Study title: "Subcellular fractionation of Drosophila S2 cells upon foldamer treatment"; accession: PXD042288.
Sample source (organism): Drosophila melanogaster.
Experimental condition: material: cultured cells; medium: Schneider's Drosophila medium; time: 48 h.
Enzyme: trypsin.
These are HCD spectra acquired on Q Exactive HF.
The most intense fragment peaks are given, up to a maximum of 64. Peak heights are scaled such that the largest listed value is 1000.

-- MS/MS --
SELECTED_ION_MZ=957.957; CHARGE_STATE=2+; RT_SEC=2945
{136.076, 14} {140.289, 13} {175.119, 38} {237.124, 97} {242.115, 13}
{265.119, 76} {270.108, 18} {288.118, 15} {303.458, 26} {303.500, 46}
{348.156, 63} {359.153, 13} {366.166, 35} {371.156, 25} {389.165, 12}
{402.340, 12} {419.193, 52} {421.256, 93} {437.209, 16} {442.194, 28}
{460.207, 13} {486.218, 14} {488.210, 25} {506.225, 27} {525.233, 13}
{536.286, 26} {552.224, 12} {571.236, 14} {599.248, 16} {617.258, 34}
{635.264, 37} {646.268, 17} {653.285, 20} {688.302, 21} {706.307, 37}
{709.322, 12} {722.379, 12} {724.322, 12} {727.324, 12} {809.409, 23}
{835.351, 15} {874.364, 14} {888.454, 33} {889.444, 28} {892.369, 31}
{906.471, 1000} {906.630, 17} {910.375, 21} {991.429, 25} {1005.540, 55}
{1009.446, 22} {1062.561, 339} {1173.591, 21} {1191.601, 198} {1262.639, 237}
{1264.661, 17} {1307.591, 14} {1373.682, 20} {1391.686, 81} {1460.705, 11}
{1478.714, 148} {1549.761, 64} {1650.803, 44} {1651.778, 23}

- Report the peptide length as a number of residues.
  18 residues long.

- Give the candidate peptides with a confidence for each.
  1. TYTASEAEGVPSSVDFVR, 99%

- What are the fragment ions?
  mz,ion
906.471,y8
1062.561,y10
1262.639,y12
1191.601,y11
1478.714,y14
237.124,a2
421.256,y3
1391.686,y13
265.119,b2
1549.761,y15
348.156,b3-H2O
1005.540,y9
419.193,b4-H2O
1650.803,y16
175.119,y1
635.264,b6-H2O
706.307,b7-H2O
366.166,b3
888.454,y8-H2O
892.369,b9-H2O
889.444,y8-NH3
506.225,b5-H2O
536.286,y4
991.429,b10-H2O
809.409,y7
1009.446,b10
1173.591,y11-H2O
910.375,b9
1373.682,y13-H2O
653.285,b6
270.108,internal ASE-H2O
437.209,b4
835.351,b8-H2O
288.118,internal ASE
486.218,internal PSSVD
136.076,Y immonium
724.322,b7
389.165,internal TASE
722.379,y6
1460.705,y14-H2O

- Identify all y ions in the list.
  y1, y3, y4, y6, y7, y8, y9, y10, y11, y12, y13, y14, y15 and y16.

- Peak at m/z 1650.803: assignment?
  The ion y16 accounts for m/z 1650.803: the last 16 residues (TASEAEGVPSSVDFVR), charge 1+.

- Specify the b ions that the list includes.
  b2, b3, b4, b6, b7, b9 and b10.

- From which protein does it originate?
  Connector of kinase to AP-1, isoform E (Cka, D3DML3), residues 576 to 593.